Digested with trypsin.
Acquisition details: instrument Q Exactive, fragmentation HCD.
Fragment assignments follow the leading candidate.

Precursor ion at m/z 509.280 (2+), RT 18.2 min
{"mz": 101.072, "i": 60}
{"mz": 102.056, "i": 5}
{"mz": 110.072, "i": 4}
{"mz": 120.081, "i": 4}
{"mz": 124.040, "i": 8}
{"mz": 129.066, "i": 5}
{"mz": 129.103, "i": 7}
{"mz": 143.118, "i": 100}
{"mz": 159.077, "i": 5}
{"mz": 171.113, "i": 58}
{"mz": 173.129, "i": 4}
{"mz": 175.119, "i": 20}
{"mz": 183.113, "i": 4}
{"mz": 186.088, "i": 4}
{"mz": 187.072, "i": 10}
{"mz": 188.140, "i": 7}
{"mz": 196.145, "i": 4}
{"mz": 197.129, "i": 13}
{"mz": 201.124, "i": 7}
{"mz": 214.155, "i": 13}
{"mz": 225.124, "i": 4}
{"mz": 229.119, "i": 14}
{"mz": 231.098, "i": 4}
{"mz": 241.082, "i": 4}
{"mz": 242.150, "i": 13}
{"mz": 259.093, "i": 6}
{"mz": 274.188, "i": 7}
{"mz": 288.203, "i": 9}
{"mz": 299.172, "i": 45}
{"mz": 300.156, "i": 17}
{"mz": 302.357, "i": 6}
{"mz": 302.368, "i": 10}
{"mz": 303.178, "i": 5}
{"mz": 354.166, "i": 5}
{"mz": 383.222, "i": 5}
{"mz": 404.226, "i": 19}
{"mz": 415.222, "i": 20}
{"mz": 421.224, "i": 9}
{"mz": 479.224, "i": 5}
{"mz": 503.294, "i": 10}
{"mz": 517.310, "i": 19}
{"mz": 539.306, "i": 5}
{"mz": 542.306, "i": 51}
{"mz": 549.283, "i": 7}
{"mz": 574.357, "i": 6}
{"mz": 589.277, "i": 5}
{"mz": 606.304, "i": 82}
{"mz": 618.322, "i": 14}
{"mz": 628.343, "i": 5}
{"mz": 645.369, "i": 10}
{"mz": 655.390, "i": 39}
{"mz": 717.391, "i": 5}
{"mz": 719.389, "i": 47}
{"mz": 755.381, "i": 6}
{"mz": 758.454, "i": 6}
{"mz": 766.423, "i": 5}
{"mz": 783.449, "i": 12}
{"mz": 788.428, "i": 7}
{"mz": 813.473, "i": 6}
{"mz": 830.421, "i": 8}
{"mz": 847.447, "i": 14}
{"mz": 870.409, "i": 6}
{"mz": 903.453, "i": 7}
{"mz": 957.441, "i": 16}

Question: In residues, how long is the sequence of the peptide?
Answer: Residue count: 9.

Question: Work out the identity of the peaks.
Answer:
y1 +R: 175.119
y2 +V: 274.188
y3 +M[Oxidation]: 421.224
y4 +Q: 549.283
y5 +G: 606.304
y6 +I: 719.389
y7 +Q: 847.447
b2 +GL: 171.113
b3 +Q: 299.172
y5-CH4SO: 542.306
y5-NH3: 589.277
y6-CH4SO: 655.390
y7-CH4SO: 783.449
y7-NH3: 830.421
a2: 143.118
int. GQ: 186.088
int. LQ-CO: 214.155
int. LQ: 242.150
imm Q: 101.072

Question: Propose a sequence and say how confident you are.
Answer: GLQIGQM[Oxidation]VR [almost certain]

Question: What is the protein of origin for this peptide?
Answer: Phospho-N-acetylmuramoyl-pentapeptide-transferase (mraY, Q5ZSA2), residues 50 to 58.

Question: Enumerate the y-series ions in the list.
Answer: y1, y2, y3, y4, y5, y6 and y7.

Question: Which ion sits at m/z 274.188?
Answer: The ion at m/z 274.188 is y2, corresponding to the last 2 residues (VR), charge 1+.

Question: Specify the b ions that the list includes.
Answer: b2 and b3.